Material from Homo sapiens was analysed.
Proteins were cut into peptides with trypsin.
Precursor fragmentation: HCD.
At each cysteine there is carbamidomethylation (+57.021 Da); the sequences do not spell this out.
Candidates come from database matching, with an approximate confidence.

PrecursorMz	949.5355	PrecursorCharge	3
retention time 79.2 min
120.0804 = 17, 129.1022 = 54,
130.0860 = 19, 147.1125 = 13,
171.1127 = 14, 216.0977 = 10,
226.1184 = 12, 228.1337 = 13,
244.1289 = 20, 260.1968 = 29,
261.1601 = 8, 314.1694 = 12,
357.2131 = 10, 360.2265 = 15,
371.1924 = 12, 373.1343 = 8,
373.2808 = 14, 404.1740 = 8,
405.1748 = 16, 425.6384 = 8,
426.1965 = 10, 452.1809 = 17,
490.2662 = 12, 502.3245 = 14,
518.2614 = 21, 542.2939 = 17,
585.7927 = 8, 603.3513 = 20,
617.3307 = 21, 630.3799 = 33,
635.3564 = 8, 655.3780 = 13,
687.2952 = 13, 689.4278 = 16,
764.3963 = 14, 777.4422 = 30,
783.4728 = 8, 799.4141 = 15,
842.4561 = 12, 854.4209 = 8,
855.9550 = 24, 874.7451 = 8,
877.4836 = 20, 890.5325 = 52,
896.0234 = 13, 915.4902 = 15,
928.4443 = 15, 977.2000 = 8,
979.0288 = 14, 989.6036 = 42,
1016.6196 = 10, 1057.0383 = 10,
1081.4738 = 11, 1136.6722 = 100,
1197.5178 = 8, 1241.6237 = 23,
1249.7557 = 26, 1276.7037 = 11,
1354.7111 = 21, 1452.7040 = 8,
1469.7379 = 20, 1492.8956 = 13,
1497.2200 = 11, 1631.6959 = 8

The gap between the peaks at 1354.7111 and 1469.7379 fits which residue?
Spacing 115.0268 -> aspartate (D), residue mass 115.0269.

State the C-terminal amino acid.
K = lysine.

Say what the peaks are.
[(120.08, "imm. F"), (129.10, "y_1-H2O"), (130.09, "y_1-NH3"), (147.11, "y_1"), (171.11, "b_2"), (216.10, "int SQ"), (228.13, "b_3"), (244.13, "int DK"), (260.20, "y_2"), (261.16, "int LF"), (314.17, "int AEI"), (357.21, "int IDK"), (360.23, "int LFV"), (371.19, "int GAEI"), (373.13, "int QED"), (373.28, "y_3"), (405.17, "int FGAE"), (426.20, "b_5-NH3"), (502.32, "y_4"), (585.79, "b_11^2"), (630.38, "y_6"), (687.30, "b_7"), (689.43, "y_12^2"), (777.44, "y_7"), (799.41, "b_15^2"), (855.96, "b_16^2"), (890.53, "y_8"), (896.02, "y_16^2"), (928.44, "b_9"), (979.03, "b_18^2"), (989.60, "y_9"), (1016.62, "y_18^2"), (1136.67, "y_10"), (1241.62, "b_12"), (1249.76, "y_11"), (1354.71, "b_13"), (1452.70, "b_14-NH3"), (1469.74, "b_14"), (1492.90, "y_13")]

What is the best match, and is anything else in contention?
LGGSQEDQIKNAIDKLFVLFGAEILK
Estimated confidence: fairly confident